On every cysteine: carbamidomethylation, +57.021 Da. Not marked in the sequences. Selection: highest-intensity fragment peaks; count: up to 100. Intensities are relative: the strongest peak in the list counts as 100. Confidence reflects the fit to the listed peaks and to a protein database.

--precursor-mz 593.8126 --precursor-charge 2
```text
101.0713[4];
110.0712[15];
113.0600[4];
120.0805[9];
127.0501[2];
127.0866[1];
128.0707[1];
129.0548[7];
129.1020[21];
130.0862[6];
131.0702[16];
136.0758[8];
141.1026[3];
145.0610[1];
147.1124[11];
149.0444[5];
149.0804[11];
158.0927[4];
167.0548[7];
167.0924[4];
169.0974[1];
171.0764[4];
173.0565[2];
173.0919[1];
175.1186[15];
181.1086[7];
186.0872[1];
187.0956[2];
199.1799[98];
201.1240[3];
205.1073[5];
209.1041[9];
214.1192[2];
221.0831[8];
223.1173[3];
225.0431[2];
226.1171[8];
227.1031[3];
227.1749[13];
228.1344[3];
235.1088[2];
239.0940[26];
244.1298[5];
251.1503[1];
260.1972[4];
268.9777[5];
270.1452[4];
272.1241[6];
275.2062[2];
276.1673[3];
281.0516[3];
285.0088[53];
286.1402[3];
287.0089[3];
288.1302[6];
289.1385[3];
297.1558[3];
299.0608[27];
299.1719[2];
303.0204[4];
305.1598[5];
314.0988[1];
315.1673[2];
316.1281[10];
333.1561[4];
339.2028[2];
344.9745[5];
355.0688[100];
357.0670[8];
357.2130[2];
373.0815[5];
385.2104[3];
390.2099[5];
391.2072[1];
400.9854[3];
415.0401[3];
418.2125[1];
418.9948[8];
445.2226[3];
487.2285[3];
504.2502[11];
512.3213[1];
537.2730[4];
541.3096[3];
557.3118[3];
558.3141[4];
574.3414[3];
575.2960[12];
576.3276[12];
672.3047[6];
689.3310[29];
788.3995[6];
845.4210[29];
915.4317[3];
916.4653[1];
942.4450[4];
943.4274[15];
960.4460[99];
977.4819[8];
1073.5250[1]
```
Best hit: LIN[Deamidated]GVNANNTR
Probability: 0.99
Elemental formula: C48H83N17O18 | Monoisotopic mass: 1185.6102 Da | From protein: Structural maintenance of chromosomes protein 2 (SMC2, O95347) | Position in protein: 116-126 | Residues the ladder does not order: none
Labelled peaks: 960.45 y9+; 199.18 a2+; 689.33 y6+; 845.42 y8+; 175.12 y1+; 943.43 y9-NH3+; 227.17 b2+; 575.30 y5+; 504.25 y4+; 272.12 int. N[Deamidated]GV; 788.40 y7+; 672.30 y6-NH3+; 390.21 y3+; 537.27 y10++; 942.45 y9-H2O+; 158.09 y1-NH3+; 286.14 int. IN[Deamidated]G; 487.23 y4-NH3+; 385.21 int. IN[Deamidated]GV; 276.17 y2+; 1073.53 y10+

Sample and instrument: The sample was sourced from Homo sapiens. Conditions of this sample: run type: fraction series; strain: MHCC97H; material: cells; health: hepatocellular carcinoma; method: Q Exactive, data-dependent LC-MS/MS. Fragmentation: HCD.